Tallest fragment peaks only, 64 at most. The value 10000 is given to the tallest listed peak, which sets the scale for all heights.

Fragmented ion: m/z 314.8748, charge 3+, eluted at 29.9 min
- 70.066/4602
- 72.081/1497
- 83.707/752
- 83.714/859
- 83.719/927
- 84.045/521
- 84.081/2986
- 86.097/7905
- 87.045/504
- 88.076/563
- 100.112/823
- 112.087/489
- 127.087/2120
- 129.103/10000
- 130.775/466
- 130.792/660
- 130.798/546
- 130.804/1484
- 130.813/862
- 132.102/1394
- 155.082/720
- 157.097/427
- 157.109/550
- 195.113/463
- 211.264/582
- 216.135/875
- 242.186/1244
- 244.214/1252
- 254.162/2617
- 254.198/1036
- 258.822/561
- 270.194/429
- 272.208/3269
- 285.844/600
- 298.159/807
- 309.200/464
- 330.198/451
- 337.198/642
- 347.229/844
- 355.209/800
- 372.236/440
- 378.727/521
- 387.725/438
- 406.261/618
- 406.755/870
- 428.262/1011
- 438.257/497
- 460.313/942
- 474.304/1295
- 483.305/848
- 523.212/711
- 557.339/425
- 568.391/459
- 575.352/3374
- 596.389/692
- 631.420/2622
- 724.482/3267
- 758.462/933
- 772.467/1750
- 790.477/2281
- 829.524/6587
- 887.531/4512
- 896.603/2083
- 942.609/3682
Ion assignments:
| m/z | ion |
|---|---|
| 132.102 | y1 |
| 347.229 | y3 |
| 460.313 | y4 |
| 254.162 | b2 |
| 355.209 | b3 |
| 483.305 | b4 |
| 596.389 | b5 |
| 724.482 | b6 |
| 406.261 | b7 2+ |
| 337.198 | b3-H2O |
| 568.391 | a5 |
| 309.200 | p-NH3 3+ |
| 942.609 | p |
| 70.066 | imm. P |
| 84.081 | imm. K-NH3 |
| 86.097 | imm. L/I |
| 112.087 | imm. R-NH3 |
Sequences that fit:
  RPTKLKSL [0.99]
Modifications: none; Formula: C42H79N13O11; Calculated monoisotopic mass: 941.6022 Da; Cleavages seen: 6 of 7; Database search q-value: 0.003; Neutral mass: 941.603 Da

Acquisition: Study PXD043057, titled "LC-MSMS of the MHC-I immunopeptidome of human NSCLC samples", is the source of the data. The origin of the sample is Homo sapiens. Recorded for this sample: material: lung tumor tissue; clinical group: non-small cell lung carcinoma; extract: MHC class I immunoprecipitation (W6/32), eluted peptides. Measurement was carried out with no protease digestion. The experiment used orbitrap as its mass spectrometer.